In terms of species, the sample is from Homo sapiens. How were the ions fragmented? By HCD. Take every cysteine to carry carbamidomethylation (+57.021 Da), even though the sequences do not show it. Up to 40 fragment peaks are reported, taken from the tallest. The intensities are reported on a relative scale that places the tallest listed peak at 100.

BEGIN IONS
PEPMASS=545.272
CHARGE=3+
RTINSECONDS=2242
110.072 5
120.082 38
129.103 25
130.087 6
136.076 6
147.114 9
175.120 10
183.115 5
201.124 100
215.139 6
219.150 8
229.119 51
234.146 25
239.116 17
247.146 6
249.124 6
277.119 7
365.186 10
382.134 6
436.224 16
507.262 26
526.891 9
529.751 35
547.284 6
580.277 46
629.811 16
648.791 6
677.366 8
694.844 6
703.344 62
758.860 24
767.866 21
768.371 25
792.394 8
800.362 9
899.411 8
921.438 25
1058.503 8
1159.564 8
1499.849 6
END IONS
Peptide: VEFVTHEDAVAAMSK 0.99
Molecular formula: C71H112N18O24S; Calculated mass: 1632.7818 Da; Share of listed intensity explained: 88%; Source protein: Heterogeneous nuclear ribonucleoprotein H3 (HNRNPH3, P31942); Protein positions: 239-253; Organism: Homo sapiens
Interpreted peaks:
110.072	immonium H
120.082	immonium F
129.103	y1-H2O
130.087	y1-NH3
147.114	y1
201.124	a2
219.150	int(FV-CO)
229.119	b2
234.146	y2
239.116	int(TH)
247.146	int(FV)
249.124	int(EF-CO)
277.119	int(EF)
365.186	y3
382.134	int(HED)
436.224	y4
507.262	y5
529.751	y10²⁺
580.277	y11²⁺
629.811	y12²⁺
677.366	y7
703.344	y13²⁺
758.860	y14-H2O²⁺
767.866	y14²⁺
768.371	y14²⁺ isotope
792.394	y8
921.438	y9
1058.503	y10